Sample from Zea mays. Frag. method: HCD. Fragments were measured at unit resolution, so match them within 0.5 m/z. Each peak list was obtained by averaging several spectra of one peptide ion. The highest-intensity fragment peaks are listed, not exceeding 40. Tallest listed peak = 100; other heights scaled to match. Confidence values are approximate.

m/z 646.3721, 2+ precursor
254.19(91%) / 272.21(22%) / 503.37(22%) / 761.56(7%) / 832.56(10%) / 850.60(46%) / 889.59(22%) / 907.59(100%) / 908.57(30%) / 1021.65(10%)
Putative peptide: GTLLGPLHTPASK (confidence 90%)
Monoisotopic mass: 1290.7296 Da
Intensity explained: 97%
Order taken from the database: G1-L3, P6-H8, T9-K13
Ions assigned: 503.37 y5+, 850.60 y8+, 907.59 y9+, 272.21 b3+, 832.56 y8-H2O+, 889.59 y9-H2O+, 254.19 b3-H2O+, 761.56 a8+, 908.57 y9+ 13C